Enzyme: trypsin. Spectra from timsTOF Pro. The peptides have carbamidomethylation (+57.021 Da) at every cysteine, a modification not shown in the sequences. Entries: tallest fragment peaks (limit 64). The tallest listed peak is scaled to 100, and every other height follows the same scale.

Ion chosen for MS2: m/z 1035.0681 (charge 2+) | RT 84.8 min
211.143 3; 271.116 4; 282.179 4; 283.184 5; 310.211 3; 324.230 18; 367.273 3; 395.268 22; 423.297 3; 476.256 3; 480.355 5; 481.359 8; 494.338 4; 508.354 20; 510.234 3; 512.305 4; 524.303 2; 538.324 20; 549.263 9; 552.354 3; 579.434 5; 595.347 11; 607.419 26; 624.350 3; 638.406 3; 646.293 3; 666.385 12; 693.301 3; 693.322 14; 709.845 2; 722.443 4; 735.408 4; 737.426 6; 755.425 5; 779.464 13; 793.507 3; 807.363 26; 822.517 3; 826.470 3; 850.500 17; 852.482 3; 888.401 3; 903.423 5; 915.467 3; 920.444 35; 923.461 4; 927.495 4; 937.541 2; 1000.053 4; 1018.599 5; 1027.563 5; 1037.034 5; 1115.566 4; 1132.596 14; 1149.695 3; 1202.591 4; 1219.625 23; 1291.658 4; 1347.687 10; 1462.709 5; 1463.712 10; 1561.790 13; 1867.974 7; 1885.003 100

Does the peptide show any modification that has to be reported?
The answer is no.

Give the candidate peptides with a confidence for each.
ALPLLVDGASVILNGSNSSNK, 0.99

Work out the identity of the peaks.
211.143 (internal-LP), 282.179 (b3), 324.230 (internal-LPL), 367.273 (a4), 395.268 (b4), 423.297 (internal-PLLV), 480.355 (a5), 508.354 (b5), 538.324 (internal-PLLVD), 549.263 (y5), 595.347 (internal-PLLVDG), 607.419 (b6), 693.322 (y7), 722.443 (b7), 779.464 (b8), 807.363 (y8), 850.500 (b9), 903.423 (y9-17), 920.444 (y9), 937.541 (b10), 1018.599 (b11-18), 1115.566 (y11-17), 1132.596 (y11), 1149.695 (b12), 1202.591 (y12-17), 1219.625 (y12), 1347.687 (y14), 1462.709 (y15), 1561.790 (y16), 1867.974 (y19-17), 1885.003 (y19)

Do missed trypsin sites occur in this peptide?
No, none.

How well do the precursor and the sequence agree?
Referenced to the computed m/z of 1035.0655, the error is +2.5 ppm.

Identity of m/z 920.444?
The identity of the m/z 920.444 peak is y9: the last 9 residues (LNGSNSSNK), charge 1+.

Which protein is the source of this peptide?
Short-chain dehydrogenase-like protein (A0A0N9M4Z5, Adineta steineri), residues 84 to 104.